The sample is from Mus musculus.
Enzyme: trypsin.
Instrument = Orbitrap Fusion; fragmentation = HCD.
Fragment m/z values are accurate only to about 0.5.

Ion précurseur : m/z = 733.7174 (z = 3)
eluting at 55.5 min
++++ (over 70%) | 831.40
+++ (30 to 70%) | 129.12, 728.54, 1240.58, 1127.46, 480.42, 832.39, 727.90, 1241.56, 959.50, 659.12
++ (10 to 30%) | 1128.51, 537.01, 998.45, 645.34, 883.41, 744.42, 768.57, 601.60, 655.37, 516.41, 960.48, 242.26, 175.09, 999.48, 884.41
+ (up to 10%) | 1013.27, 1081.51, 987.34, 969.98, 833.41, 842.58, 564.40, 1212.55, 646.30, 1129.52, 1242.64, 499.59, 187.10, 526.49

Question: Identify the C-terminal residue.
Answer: Arginine (R)

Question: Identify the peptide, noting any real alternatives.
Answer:
- RQQLELDDELKSVENQVR (confidence 0.99)

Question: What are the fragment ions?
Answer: 175.09 = y1, 516.41 = y4, 645.34 = y5, 744.42 = y6, 831.40 = y7, 959.50 = y8, 480.42 = y8 2+, 537.01 = y9 2+, 601.60 = y10 2+, 659.12 = y11 2+, 655.37 = b5, 883.41 = b7, 998.45 = b8, 499.59 = b8 2+, 1127.46 = b9, 564.40 = b9 2+, 1240.58 = b10, 728.54 = b12 2+, 842.58 = b14 2+, 129.12 = a1, 1013.27 = b17 2+ or y17-H2O 2+, 727.90 = precursor-H2O 3+, 646.30 = y5 13C, 832.39 = y7 13C, 884.41 = b7 13C, 960.48 = y8 13C, 999.48 = b8 13C, 1128.51 = b9 13C, 1241.56 = b10 13C